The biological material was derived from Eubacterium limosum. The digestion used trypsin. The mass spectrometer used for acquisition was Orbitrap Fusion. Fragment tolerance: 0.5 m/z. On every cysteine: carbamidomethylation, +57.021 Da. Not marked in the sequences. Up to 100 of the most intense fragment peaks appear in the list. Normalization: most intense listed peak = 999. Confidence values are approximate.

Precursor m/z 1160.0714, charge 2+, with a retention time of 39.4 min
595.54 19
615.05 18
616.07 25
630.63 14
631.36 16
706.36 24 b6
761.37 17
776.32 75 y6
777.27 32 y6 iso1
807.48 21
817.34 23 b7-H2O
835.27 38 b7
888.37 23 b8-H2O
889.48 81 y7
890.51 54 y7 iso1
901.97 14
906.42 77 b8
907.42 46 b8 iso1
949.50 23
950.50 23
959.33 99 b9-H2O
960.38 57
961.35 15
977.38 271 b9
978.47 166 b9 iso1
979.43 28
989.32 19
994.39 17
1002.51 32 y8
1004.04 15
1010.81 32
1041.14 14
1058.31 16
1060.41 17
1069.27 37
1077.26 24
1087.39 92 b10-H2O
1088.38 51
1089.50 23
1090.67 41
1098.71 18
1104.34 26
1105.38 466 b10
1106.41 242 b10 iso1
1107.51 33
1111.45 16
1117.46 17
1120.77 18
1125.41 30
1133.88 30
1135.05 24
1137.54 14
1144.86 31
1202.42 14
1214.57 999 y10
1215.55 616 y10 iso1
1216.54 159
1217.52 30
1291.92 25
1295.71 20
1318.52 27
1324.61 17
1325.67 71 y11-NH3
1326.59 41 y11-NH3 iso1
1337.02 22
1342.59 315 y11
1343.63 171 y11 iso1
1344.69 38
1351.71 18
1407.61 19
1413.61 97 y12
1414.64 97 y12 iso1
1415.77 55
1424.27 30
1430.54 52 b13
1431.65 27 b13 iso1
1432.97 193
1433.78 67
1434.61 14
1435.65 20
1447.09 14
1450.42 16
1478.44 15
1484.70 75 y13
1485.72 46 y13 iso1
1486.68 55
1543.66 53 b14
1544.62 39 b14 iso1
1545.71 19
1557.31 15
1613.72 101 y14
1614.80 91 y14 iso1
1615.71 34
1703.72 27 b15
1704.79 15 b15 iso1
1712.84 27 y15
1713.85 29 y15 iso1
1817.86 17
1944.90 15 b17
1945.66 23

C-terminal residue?
Lysine, K.

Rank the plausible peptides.
GFTDWVEAAQPDILCLQEVK
Confidence: 99%

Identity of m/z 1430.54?
The m/z 1430.54 peak is b13, meaning the first 13 residues (GFTDWVEAAQPDI), charge 1+.